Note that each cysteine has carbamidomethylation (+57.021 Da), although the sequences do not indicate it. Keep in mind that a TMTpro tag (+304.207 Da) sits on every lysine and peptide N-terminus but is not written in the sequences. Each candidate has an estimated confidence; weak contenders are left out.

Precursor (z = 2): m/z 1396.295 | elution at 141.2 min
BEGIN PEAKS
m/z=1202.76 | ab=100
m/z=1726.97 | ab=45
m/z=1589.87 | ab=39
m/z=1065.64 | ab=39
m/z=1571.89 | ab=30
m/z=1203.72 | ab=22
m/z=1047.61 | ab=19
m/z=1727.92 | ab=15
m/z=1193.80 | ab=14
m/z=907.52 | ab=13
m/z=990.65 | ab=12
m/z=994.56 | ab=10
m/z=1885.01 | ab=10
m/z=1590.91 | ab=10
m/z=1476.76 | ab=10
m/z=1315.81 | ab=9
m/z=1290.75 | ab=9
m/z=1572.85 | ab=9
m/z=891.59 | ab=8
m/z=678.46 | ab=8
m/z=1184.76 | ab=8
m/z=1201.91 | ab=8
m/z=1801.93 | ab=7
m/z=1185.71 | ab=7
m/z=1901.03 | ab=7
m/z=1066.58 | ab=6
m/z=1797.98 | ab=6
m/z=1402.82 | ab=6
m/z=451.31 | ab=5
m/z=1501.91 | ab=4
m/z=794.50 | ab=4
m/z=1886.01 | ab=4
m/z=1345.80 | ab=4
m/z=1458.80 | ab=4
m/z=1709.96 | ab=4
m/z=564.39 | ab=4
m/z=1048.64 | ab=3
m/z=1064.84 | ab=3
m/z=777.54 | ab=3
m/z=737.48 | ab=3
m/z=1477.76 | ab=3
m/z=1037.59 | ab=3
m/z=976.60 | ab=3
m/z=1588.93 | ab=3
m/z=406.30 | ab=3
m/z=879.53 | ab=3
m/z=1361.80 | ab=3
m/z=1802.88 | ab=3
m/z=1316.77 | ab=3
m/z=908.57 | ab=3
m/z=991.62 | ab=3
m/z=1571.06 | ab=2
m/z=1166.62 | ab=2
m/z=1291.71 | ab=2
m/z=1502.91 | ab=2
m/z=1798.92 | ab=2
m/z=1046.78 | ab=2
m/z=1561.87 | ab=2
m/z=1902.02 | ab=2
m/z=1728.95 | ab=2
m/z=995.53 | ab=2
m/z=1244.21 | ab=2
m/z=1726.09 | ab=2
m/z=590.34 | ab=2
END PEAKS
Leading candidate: TPSFGISAPQVSIPDVNVNLK
Reliability: near certain
Explained intensity: 91%
Cleavages seen: 17 of 20
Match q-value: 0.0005
Species: Homo sapiens
Order not shown by the fragments: P2-S3, P9-Q10, P14-D15
Peaks accounted for: 451.31: y(1), 564.39: y(2), 678.46: y(3), 777.54: y(4), 891.59: y(5), 990.65: y(6), 1202.76: y(8), 1315.81: y(9), 1402.82: y(10), 1501.91: y(11), 1726.97: y(13), 1797.98: y(14), 1885.01: y(15), 1193.80: y(20)(2+), 406.30: b(1), 590.34: b(3), 737.48: b(4), 794.50: b(5), 907.52: b(6), 994.56: b(7), 1065.64: b(8), 1290.75: b(10), 1476.76: b(12), 1589.87: b(13), 1801.93: b(15), 1901.03: b(16), 1709.96: y(13)-NH3, 976.60: b(7)-H2O, 1047.61: b(8)-H2O, 1458.80: b(12)-H2O, 1571.89: b(13)-H2O, 879.53: a(6), 1037.59: a(8), 1361.80: a(11), 1561.87: a(13), 908.57: b(6) 13C, 991.62: y(6) 13C, 995.53: b(7) 13C, 1048.64: b(8)-H2O 13C, 1066.58: b(8) 13C, 1203.72: y(8) 13C, 1291.71: b(10) 13C, 1316.77: y(9) 13C, 1477.76: b(12) 13C, 1502.91: y(11) 13C, 1590.91: b(13) 13C, 1727.92: y(13) 13C, 1798.92: y(14) 13C, 1802.88: b(15) 13C, 1886.01: y(15) 13C, 1902.02: b(16) 13C

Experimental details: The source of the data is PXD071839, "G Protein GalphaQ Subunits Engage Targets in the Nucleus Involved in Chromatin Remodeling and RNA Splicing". The biological source of the sample is Homo sapiens. Proteolytic enzyme: trypsin. Fragmentation: CID; instrument: Orbitrap Fusion. Low-resolution MS/MS; allow 0.5 m/z on fragment masses.